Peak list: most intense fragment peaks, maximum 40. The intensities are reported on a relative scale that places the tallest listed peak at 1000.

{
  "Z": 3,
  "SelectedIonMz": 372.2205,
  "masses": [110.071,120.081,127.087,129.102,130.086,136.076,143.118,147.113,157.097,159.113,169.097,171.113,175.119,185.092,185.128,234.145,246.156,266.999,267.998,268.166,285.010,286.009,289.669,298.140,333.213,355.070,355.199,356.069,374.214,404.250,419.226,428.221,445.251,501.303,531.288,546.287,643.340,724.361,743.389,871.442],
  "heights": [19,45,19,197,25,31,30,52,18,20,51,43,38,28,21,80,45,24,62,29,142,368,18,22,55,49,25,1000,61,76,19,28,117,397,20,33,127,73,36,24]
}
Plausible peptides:
1. IKPSSTPAVSK (very strong)
Mods: none | Elemental formula: C49H87N13O16 | Theoretical neutral mass: 1113.6394 Da | Error: +0.3 ppm | Explained intensity: 25% | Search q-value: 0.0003
Annotated peaks:
  501.303 y5
  129.102 y1-H2O
  234.145 y2
  404.250 y4
  333.213 y3
  147.113 y1
  130.086 y1-NH3

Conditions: Derived from Nicotiana benthamiana. Experimental condition: material: leaf nuclear fractions and isolated Cajal bodies; extract: fluorescence-activated sorted nuclei and particles, crosslink reversed; method: label-free, Orbitrap Exploris 480, top20 HCD; pooled peak list. Protein cleavage by trypsin. Charge deconvolution was applied to those fragments whose charge was readable.